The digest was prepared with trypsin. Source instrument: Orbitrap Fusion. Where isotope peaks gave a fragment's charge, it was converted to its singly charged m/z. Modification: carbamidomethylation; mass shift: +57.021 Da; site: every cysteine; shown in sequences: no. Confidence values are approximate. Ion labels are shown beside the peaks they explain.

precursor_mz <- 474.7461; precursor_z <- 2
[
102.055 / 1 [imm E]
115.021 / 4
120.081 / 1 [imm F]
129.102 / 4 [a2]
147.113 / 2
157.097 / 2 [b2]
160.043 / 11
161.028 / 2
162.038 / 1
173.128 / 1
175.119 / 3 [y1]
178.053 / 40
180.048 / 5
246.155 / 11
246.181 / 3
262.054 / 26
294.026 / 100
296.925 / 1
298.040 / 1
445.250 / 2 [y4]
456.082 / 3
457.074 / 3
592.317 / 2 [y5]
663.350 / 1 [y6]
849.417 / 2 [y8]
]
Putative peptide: VGEAFAAQR
Match confidence: 0.90
Other candidates: none in contention
Modified residues: none
Theoretical neutral mass: 947.4825 Da
Precursor mass error: -5.1 ppm
Share of listed intensity explained: 8%
Cleavages seen: 6 of 8
Observed mass: 947.478 Da